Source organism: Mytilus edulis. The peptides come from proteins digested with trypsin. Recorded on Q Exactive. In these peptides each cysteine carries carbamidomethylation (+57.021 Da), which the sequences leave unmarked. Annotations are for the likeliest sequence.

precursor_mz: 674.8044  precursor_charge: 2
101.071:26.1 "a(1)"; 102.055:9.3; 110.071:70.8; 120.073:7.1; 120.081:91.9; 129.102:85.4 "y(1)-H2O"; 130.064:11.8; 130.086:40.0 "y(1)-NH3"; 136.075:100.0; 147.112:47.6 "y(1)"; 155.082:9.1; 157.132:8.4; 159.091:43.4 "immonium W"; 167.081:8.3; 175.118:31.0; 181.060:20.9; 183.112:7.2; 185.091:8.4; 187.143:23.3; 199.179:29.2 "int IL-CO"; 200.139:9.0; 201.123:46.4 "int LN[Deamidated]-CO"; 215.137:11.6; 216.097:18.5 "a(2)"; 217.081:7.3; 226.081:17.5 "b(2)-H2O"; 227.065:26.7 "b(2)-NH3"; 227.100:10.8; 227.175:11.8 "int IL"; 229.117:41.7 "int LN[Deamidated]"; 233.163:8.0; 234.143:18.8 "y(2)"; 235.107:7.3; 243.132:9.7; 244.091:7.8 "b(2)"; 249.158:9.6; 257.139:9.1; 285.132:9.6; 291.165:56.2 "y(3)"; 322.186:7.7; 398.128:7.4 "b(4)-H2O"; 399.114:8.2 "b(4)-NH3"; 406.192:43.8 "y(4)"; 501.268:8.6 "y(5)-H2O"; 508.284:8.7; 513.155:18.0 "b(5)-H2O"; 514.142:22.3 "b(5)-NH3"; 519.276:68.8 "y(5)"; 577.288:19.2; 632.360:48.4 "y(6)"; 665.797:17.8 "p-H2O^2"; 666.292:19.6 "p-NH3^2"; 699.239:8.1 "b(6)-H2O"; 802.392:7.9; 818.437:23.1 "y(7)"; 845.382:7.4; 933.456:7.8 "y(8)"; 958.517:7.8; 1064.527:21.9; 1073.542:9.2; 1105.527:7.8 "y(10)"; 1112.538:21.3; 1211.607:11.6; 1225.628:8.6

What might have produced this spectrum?
QDGDDWILN[Deamidated]GSK (prob. 0.99)